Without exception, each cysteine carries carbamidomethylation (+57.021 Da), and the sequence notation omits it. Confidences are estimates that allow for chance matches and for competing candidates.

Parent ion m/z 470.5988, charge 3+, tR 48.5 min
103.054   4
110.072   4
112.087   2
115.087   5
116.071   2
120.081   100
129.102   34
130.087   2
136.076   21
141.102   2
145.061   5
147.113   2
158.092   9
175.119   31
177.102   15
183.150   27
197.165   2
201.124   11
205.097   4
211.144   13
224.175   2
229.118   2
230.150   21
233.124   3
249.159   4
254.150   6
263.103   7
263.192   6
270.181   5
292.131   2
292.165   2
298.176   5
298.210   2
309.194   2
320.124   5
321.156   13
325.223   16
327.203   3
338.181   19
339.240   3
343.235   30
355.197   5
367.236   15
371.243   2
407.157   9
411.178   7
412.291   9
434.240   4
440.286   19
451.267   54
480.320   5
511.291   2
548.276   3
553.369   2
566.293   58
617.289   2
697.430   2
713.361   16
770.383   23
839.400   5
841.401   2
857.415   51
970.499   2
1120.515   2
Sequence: TKIPISGFDLYR
Match probability: 99%
Other contenders: none found
Molecular formula: C66H104N16O18; Mass error: +2.2 ppm; Bonds covered: 10 of 11; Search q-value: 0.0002; From protein: Dentilisin component prcA like protein (prcA, S5ZVT0); Position in protein: 319-330; Neutral mass: 1408.775 Da; Order not shown by the fragments: T1-K2
Ions assigned: 120.081 (imm(F)); 566.293 (y4); 451.267 (y3); 857.415 (y7); 175.119 (y1); 343.235 (b3); 183.150 (int(IP-CO)); 770.383 (y6); 230.150 (b2); 136.076 (imm(Y)); 440.286 (b4); 338.181 (y2); 325.223 (b3-H2O); 713.361 (y5); 177.102 (int(GF-CO)); 321.156 (y2-NH3); 211.144 (int(IP)); 201.124 (int(IS)); 158.092 (y1-NH3); 412.291 (a4); 407.157 (int(SGFD)); 263.103 (int(FD)); 320.124 (int(GFD)); 839.400 (y7-H2O); 145.061 (int(SG)); 355.197 (int(PISG)); 298.176 (int(PIS)); 434.240 (y3-NH3); 205.097 (int(GF)); 339.240 (int(KIP)); 548.276 (y4-H2O); 697.430 (b7); 229.118 (int(DL)); 292.131 (int(SGF)); 970.499 (y8); 112.087 (imm(R-NH3)); 617.289 (int(PISGFD)); 553.369 (b5)

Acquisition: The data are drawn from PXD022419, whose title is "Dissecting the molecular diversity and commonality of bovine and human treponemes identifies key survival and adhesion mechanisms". The protease used was trypsin. Tandem mass spectra were obtained on Q Exactive.